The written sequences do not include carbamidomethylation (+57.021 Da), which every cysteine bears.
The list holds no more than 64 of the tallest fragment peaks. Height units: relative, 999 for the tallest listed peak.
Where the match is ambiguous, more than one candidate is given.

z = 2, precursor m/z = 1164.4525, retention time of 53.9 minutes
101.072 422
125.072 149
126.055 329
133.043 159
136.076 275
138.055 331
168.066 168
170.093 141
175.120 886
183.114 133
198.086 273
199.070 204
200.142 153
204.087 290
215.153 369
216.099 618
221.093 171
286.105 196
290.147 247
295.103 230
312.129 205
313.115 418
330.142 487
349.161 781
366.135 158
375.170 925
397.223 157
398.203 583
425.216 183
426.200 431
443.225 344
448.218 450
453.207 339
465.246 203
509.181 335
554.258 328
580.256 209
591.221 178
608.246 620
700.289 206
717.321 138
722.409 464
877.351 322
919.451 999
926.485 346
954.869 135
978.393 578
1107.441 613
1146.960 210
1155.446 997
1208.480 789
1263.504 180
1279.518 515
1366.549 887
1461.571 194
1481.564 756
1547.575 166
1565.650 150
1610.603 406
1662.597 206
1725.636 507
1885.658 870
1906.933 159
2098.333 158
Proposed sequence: QSNICDEDSATETCYTYDR - high, 99%
Formula: C92H138N26O41S2
Calculated monoisotopic mass: 2326.8954 Da
Intensity explained: 56%
Bond coverage: 17 of 18
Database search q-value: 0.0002
Protein: Immunoglobulin J chain (JCHAIN, P01591)
Peptide ends: one end was not made by the enzyme
Stretches of unproven order: Q1-S2
Identified fragments: 101.07 -> a1; 133.04 -> imm(C(cam)); 136.08 -> imm(Y); 175.12 -> y1; 198.09 -> b2-H2O; 199.07 -> b2-NH3; 216.10 -> b2; 290.15 -> y2; 312.13 -> b3-H2O; 313.12 -> b3-NH3; 330.14 -> b3; 425.22 -> b4-H2O; 426.20 -> b4-NH3; 443.23 -> b4; 453.21 -> y3; 554.26 -> y4; 700.29 -> y5-NH3; 717.32 -> y5; 877.35 -> y6; 978.39 -> y7; 1107.44 -> y8; 1155.45 -> precursor-H2O^2; 1208.48 -> y9; 1279.52 -> y10; 1366.55 -> y11; 1481.56 -> y12; 1610.60 -> y13; 1725.64 -> y14; 1885.66 -> y15

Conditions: The sample was taken from Homo sapiens. Saliva in urea buffer, reduced with TCEP, alkylated with IAA, SP3 bead cleanup, trypsin/Lys-C digestion; nanoAcquity BEH C18 nanoLC (160 min gradient) coupled to Q Exactive, data-dependent top-12, label-free. Recorded for this sample: material: saliva. Digestion was done with trypsin. The peptides were measured on Q Exactive.